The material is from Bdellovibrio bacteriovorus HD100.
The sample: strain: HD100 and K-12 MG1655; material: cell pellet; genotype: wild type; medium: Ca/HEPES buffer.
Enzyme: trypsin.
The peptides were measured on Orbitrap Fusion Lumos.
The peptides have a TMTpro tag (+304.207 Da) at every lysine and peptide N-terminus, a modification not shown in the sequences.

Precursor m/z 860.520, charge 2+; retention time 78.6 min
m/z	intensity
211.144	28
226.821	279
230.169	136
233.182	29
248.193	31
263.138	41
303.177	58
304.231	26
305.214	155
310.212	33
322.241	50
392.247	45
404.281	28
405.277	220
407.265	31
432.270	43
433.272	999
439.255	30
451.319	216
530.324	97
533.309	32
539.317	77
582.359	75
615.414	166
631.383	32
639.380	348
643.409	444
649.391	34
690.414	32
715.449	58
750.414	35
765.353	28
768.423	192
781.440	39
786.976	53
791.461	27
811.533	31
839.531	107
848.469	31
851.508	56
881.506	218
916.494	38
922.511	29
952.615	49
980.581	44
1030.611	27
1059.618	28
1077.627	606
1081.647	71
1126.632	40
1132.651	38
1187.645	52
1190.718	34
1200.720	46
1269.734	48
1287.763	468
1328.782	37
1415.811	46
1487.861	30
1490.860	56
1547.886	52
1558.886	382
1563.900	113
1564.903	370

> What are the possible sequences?
1) QPLPVLEGMK [99%]

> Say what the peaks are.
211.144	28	internal PL
226.821	279	none
230.169	136	none
233.182	29	none
248.193	31	none
263.138	41	none
303.177	58	none
304.231	26	none
305.214	155	tag ion
310.212	33	internal LPV
322.241	50	none
392.247	45	none
404.281	28	none
405.277	220	a1
407.265	31	internal PLPV
432.270	43	none
433.272	999	b1
439.255	30	internal PVLE
451.319	216	y1
530.324	97	b2
533.309	32	none
539.317	77	y7^2
582.359	75	y2
615.414	166	a3
631.383	32	none
639.380	348	y3
643.409	444	b3
649.391	34	internal PLPVLE
690.414	32	none
715.449	58	none
750.414	35	y4-H2O
765.353	28	none
768.423	192	y4
781.440	39	none
786.976	53	none
791.461	27	none
811.533	31	a5
839.531	107	b5
848.469	31	none
851.508	56	prec-H2O^2
881.506	218	y5
916.494	38	none
922.511	29	none
952.615	49	b6
980.581	44	y6
1030.611	27	none
1059.618	28	y7-H2O
1077.627	606	y7
1081.647	71	b7
1126.632	40	none
1132.651	38	none
1187.645	52	none
1190.718	34	y8
1200.720	46	none
1269.734	48	none
1287.763	468	y9
1328.782	37	none
1415.811	46	none
1487.861	30	none
1490.860	56	none
1547.886	52	none
1558.886	382	none
1563.900	113	none
1564.903	370	none

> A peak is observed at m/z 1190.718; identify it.
Ion: y8. m/z: 1190.718. Corresponds to the last 8 residues (LPVLEGMK), charge 1+.

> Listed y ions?
y1, y2, y3, y4, y5, y6, y7, y8 and y9.